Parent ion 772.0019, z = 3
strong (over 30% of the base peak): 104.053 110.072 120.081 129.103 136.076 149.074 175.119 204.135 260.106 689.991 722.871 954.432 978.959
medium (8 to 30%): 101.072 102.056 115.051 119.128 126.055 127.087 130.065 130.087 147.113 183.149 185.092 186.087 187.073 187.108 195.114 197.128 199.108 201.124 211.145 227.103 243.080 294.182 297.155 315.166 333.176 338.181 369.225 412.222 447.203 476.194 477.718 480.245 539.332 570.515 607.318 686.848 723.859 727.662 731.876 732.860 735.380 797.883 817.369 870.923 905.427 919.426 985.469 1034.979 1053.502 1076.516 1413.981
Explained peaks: [(147.113, "y1 +K"), (204.135, "y2 +G"), (333.176, "y3 +E"), (480.245, "y4 +F"), (817.369, "y7 +SSY"), (954.432, "y8 +H"), (477.718, "y8++"), (1053.502, "y9 +V"), (732.860, "y13++"), (870.923, "y15++ +FE"), (260.106, "b2 +MQ"), (129.103, "y1-H2O"), (130.087, "y1-NH3"), (187.108, "y2-NH3"), (315.166, "y3-H2O"), (723.859, "y13-H2O++"), (905.427, "y16-H3PO4++"), (978.959, "y17-H3PO4++"), (243.080, "b2-NH3"), (476.194, "b4-H3PO4"), (187.073, "internal EG"), (199.108, "internal PE-CO"), (227.103, "internal PE"), (412.222, "internal GPEK"), (101.072, "immonium Q"), (102.056, "immonium E"), (104.053, "immonium M"), (110.072, "immonium H"), (120.081, "immonium F"), (136.076, "immonium Y")]
Candidate peptides:
1. MQFS[Phospho]FEGPEKVHSSYFEGK | 99%
Modified residues: phosphorylation on S4
Chemical formula: C102H145N24O34PS
Error: +1.1 ppm
Share of listed intensity explained: 56%
Bonds covered: 10 of 18
Source protein: IQ motif and SEC7 domain-containing protein 1 (IQSEC1, Q6DN90)
Position in protein: 177-195
Taxon: Homo sapiens
Stretches of unproven order: M1-Q2, F3-S4, F5-E6, G7-K10, S13-Y15

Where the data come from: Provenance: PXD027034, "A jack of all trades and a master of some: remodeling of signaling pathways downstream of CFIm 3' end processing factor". The sample was obtained from Homo sapiens. Spectra from Q Exactive HF.